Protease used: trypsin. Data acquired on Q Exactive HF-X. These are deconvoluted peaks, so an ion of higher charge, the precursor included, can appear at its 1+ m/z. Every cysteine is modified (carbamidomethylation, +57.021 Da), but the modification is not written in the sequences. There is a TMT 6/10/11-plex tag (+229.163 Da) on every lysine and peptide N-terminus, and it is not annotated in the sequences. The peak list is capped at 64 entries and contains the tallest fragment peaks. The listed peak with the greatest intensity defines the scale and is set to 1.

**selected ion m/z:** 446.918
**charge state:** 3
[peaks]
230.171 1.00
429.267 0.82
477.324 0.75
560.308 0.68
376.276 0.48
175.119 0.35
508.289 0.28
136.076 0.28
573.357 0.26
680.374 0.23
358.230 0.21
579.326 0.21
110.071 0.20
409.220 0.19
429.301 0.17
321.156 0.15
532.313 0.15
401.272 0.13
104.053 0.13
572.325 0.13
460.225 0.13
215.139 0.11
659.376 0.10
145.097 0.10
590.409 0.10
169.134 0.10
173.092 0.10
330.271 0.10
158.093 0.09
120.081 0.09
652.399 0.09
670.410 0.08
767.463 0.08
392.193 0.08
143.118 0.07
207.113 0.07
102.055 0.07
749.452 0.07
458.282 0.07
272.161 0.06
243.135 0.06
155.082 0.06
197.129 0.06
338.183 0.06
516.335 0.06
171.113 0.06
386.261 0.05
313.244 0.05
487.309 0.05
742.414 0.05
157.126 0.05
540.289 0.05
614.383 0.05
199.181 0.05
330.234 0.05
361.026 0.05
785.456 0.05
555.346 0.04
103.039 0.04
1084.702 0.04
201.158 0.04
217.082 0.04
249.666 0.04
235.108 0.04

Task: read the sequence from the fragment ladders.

The precursor has m/z 446.918 and charge 3+, which gives a neutral mass of 1337.732 Da.

y ions, from the C-terminus, starting at water plus a proton (19.018):
y1 175.119: +156.101 = R
y2 338.183: +163.064 = Y
y3 409.220: +71.037 = A
y4 508.289: +99.069 = V
y5 579.326: +71.037 = A
y6 680.374: +101.048 = T
Difference between MH+ and the last y ion: 658.37 = a stretch of undetermined residues

b ions: N-terminus first, starting mass one proton (1.007):
b(n) 358.230: +357.223 = a gap, perhaps Q, or A + G, after taking off the terminal +229.16
b(n) 429.267: +71.037 = A
b(n) 560.308: +131.041 = M
b(n) 659.376: +99.068 = V

Together the steps give {357.223}AMVTAVAYR, with each open stretch written as its mass.

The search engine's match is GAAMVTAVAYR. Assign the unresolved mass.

- (+229.16)-GA: calculated 357.222, observed 357.223
The whole peptide comes to 1337.733 Da, against 1337.732 measured.

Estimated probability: 0.99
Annotated peaks: 175.12 [y1], 338.18 [y2], 409.22 [y3], 508.29 [y4], 579.33 [y5], 680.37 [y6], 358.23 [b2], 429.27 [b3], 560.31 [b4], 659.38 [b5], 158.09 [y1-NH3], 321.16 [y2-NH3], 392.19 [y3-NH3], 742.41 [b6-H2O], 330.23 [a2], 401.27 [a3], 532.31 [a4], 143.12 [int(AV-CO)], 145.10 [int(TA-CO)], 155.08 [int(TA-H2O)], 171.11 [int(AV)], 173.09 [int(TA)], 207.11 [int(AY-CO)], 235.11 [int(AY)], 272.16 [int(VTA)], 104.05 [imm M], 136.08 [imm Y], 230.17 [cleaved tag]